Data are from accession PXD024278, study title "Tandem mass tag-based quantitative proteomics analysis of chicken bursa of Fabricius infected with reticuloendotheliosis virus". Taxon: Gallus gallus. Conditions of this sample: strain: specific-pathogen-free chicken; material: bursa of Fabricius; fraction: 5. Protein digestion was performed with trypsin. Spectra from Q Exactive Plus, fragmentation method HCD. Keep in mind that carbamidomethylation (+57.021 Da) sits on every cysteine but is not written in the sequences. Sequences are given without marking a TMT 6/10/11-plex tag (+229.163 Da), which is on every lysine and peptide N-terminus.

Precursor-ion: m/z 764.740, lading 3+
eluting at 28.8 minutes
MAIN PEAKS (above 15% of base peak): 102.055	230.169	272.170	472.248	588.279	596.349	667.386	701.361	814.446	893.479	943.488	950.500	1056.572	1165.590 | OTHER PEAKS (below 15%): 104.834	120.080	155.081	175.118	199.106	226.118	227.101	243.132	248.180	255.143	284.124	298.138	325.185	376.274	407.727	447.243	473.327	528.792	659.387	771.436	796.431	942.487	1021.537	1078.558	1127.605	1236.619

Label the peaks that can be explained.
{"y1 +R": 175.118, "y2 +P": 272.170, "y5 +PQV": 596.349, "y6 +A": 667.386, "y7 +E": 796.431, "y8 +P": 893.479, "y8++": 447.243, "y9 +G": 950.500, "y10 +A": 1021.537, "y11 +G": 1078.558, "y12 +S": 1165.590, "y13 +A": 1236.619, "b3 +NED": 588.279, "b4 +L": 701.361, "b5 +L": 814.446, "b6 +E": 943.488, "b7 +L": 1056.572, "b8 +A": 1127.605, "y2-NH3": 255.143, "internal-GP": 155.081, "internal-PE-CO": 199.106, "internal-PQ": 226.118, "internal-PE": 227.101, "internal-LE": 243.132, "internal-GPE": 284.124, "internal-PEA": 298.138, "internal-PQV": 325.185, "immonium E": 102.055, "tag ion": 230.169}

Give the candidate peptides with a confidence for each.
1. NEDLLELASGAGPEAPQVPR (99%)

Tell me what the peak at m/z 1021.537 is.
The ion y10 gives the peak at m/z 1021.537; it corresponds to the last 10 residues (AGPEAPQVPR), charge 1+.

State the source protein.
28S rRNA (cytosine-C(5))-methyltransferase (NSUN5, A0A8V1AML9), residues 117 to 136.